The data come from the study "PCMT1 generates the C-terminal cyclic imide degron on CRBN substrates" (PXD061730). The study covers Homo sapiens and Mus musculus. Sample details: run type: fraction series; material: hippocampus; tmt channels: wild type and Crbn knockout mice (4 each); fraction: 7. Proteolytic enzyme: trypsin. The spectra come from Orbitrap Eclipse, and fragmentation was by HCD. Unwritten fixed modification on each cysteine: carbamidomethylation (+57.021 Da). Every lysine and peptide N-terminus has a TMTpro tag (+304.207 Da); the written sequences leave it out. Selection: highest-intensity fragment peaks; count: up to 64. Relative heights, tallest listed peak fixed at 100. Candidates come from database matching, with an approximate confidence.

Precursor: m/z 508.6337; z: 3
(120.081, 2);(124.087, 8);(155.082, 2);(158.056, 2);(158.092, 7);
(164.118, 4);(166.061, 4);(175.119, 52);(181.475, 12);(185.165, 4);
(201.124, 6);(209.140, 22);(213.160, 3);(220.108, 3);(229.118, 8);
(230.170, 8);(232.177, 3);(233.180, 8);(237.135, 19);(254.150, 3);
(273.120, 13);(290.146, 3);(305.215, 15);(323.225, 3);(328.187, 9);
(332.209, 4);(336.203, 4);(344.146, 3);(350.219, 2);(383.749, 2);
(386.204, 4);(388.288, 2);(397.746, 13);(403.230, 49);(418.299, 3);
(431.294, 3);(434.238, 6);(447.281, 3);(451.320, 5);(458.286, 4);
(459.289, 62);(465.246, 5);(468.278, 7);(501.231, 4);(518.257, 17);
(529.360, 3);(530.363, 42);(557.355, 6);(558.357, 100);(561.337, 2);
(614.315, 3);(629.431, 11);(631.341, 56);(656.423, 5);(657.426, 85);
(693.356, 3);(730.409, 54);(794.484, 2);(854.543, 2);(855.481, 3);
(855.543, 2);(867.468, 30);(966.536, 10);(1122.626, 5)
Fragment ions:
558.357 b3+
657.426 b4+
459.289 b2+
631.341 y5+
730.409 y6+
175.119 y1+
403.230 y3+
530.363 a3+
867.468 y7+
209.140 VH-CO internal
237.135 VH internal
518.257 y4+
305.215 cleaved tag
397.746 b5++
273.120 y2-NH3+
629.431 a4+
966.536 y8+
328.187 VID internal
229.118 ID internal
158.092 y1-NH3+
201.124 ID-CO internal
434.238 y7++
465.246 HVID internal
1122.626 y10+
386.204 y3-NH3+
501.231 y4-NH3+
185.165 VI-CO internal
336.203 VVH internal
290.146 y2+
447.281 b6++
614.315 y5-NH3+
213.160 VI internal
431.294 a2+
344.146 DID internal
350.219 HVI internal
561.337 b8++
794.484 b5+
Top hit: PGVVHVIDIDR
Reliability: 0.99
Modifications: only the fixed ones
Elemental formula: C62[13C]7H115N17[15N]2O19
Calculated monoisotopic mass: 1522.8792 Da
Precursor error: +0.0 ppm
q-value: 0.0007
Protein match: Aquaporin-4 (Aqp4, P55088)
Neutral mass: 1522.879 Da
Residues the ladder does not order: none